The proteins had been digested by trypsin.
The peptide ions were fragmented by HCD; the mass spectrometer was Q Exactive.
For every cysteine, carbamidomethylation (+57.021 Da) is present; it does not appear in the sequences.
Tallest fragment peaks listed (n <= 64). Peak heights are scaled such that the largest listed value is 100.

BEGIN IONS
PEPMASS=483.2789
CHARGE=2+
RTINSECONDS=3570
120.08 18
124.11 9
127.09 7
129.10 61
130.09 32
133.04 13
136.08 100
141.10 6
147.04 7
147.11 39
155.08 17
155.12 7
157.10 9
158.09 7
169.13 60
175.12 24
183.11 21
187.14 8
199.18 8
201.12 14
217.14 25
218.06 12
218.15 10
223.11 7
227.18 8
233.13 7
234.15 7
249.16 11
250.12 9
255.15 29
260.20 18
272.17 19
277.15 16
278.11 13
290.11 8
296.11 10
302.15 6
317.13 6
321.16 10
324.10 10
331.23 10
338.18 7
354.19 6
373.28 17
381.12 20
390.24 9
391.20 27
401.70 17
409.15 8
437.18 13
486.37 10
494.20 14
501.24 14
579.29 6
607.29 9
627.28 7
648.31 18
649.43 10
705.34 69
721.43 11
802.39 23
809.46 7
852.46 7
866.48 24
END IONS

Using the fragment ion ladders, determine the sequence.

The precursor sits at m/z 483.2789 with charge 2+, so the neutral mass is 964.543 Da.

y series | from C-terminus | start H2O + H+ (19.018):
y1 147.11: +128.09 = K
y2 260.20: +113.09 = L/I
y3 373.28: +113.08 = L/I
y4 486.37: +113.09 = L/I
y5 649.43: +163.06 = Y
y6 809.46: +160.03 = C(+57.02)
y7 866.48: +57.02 = G
The last y ion falls 99.07 short of MH+, which corresponds to V

b-ion series, N-terminus onward, starting at 1.007 (a proton):
b(n) 157.10: +156.09 = a gap, perhaps R, or G + V
b(n) 317.13: +160.03 = C(+57.02)

Peptide match VGCYILLK; calc. mass 964.542 Da. These steps cannot tell L from I.

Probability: 0.99
Peak assignments: 147.11 y1 | 260.20 y2 | 373.28 y3 | 486.37 y4 | 649.43 y5 | 809.46 y6 | 866.48 y7 | 157.10 b2 | 317.13 b3 | 130.09 y1-17 | 129.10 a2 | 381.12 internal GCY | 390.24 internal YIL | 494.20 internal GCYI | 133.04 immonium C(cam) | 136.08 immonium Y